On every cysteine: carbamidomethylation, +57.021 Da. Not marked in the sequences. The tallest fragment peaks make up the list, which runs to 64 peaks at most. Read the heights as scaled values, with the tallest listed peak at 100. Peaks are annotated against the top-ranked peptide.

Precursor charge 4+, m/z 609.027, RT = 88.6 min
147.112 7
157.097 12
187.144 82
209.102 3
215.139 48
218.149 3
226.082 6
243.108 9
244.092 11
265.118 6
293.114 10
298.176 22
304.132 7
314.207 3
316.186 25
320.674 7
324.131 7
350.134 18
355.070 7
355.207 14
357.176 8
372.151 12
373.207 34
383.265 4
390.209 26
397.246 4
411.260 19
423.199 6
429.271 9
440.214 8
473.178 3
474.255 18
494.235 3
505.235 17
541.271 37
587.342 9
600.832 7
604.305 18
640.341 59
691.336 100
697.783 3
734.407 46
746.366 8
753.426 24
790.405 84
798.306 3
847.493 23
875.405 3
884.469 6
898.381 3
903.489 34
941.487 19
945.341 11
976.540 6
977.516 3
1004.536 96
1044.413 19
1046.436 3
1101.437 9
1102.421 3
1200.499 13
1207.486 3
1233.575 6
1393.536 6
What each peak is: 147.112 = y1; 218.149 = y2; 355.207 = y3; 541.271 = y5; 640.341 = y6; 320.674 = y6^2; 753.426 = y7; 884.469 = y8; 941.487 = y9; 1233.575 = y11; 157.097 = b2; 304.132 = b3; 1101.437 = b10; 1200.499 = b11
Potential peptides:
- GVM[Oxidation]MVEHGDEVYEGMIVGEHAK, strong, 95%
- GVMM[Oxidation]VEHGDEVYEGMIVGEHAK, very weak, 5%
The fragments leave the site open.
Modifications: oxidation on M3
Calculated mass: 2432.0811 Da
Taxon: Bdellovibrio bacteriovorus
Observed mass: 2432.079 Da
Residues whose order the peaks leave open: G1-V2, M4-E10, Y12-E13, G18-E19

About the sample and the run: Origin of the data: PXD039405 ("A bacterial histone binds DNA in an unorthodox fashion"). Protein cleavage by trypsin. Fragmentation method: HCD.